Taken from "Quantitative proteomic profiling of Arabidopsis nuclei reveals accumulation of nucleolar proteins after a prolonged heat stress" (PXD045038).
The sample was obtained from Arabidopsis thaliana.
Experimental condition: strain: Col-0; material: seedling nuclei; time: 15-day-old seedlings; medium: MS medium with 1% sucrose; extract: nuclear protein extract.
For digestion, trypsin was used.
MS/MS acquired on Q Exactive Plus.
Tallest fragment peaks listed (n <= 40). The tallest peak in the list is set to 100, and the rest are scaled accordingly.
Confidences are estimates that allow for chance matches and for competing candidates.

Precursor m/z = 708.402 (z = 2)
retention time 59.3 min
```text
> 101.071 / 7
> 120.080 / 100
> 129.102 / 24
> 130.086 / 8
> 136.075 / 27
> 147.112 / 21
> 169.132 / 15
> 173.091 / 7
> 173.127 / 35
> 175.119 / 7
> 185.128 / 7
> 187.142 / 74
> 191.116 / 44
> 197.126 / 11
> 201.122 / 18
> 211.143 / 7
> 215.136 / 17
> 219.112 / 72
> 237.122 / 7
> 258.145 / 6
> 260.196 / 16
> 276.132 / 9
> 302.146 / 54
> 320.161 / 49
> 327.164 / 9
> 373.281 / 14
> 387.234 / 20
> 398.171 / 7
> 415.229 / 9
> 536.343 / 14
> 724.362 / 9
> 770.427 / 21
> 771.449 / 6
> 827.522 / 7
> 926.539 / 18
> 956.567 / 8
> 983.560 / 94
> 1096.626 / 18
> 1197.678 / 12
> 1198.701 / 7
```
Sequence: FATIGGVSFYLLK, probability 99%
PTMs: none | Share of listed intensity explained: 78% | Bond coverage: 8 of 12 | Order not fixed by the main ion series: F1-A2, G6-F9
Assignments:
- F immonium, 120.080
- y1-H2O, 129.102
- y1-NH3, 130.086
- Y immonium, 136.075
- y1, 147.112
- int(AT), 173.091
- int(TI-CO), 187.142
- a2, 191.116
- int(TI-H2O), 197.126
- int(TI), 215.136
- b2, 219.112
- y2, 260.196
- b3-H2O, 302.146
- b3, 320.161
- y3, 373.281
- int(SFY), 398.171
- b4-H2O, 415.229
- y4, 536.343
- y8, 926.539
- y9, 983.560
- y10, 1096.626
- y11, 1197.678